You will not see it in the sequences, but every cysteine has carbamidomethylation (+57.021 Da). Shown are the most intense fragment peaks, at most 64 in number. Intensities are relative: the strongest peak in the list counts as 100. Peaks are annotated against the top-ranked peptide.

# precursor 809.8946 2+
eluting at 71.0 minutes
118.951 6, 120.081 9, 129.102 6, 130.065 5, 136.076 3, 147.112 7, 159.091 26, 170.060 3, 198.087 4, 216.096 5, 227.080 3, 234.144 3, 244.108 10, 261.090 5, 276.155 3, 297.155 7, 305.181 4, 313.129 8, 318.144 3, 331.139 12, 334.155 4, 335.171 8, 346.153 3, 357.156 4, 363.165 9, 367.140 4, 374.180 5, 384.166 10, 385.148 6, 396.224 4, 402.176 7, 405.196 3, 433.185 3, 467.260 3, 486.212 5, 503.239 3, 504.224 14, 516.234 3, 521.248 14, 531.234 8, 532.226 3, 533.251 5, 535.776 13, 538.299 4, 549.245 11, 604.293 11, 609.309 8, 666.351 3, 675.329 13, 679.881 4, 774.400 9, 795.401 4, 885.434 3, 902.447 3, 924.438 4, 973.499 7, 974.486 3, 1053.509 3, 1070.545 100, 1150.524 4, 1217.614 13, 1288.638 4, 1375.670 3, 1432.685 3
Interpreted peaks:
147.11,y1 +K
276.16,y2 +E
405.20,y3 +E
533.25,y4 +Q
604.29,y5 +A
675.33,y6 +A
774.40,y7 +V
902.45,y8 +Q
973.50,y9 +A
1070.55,y10 +P
535.78,y10 2+
1217.61,y11 +F
609.31,y11 2+
1288.64,y12 +A
1375.67,y13 +S
244.11,b2 +WG
331.14,b3 +S
402.18,b4 +A
549.25,b5 +F
129.10,y1-H2O
516.23,y4-NH3
885.43,y8-NH3
1053.51,y10-NH3
313.13,b3-H2O
384.17,b4-H2O
531.23,b5-H2O
374.18,a4
521.25,a5
198.09,internal GSA-H2O
216.10,internal GSA
297.16,internal PAQ
363.17,internal GSAF
396.22,internal PAQV
467.26,internal PAQVA
538.30,internal PAQVAA
120.08,immonium F
159.09,immonium W
Assignment: WGSAFPAQVAAQEEK
Chance of being right: 0.99
Calculated mass: 1617.7787 Da; Precursor error: -2.5 ppm; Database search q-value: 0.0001; Residues whose order the peaks leave open: W1-G2

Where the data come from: Derived from Marchantia polymorpha. Experimental condition: run type: fraction series; material: thallus with rhizoids; pooled conditions: Tak-1, Tak-2, Mpfer-1, Mpmri-1; extract: strong cation exchange fractionation; fraction: SCX fraction 7. The proteins underwent trypsin digestion. The spectra come from Q Exactive Plus, and fragmentation was by HCD.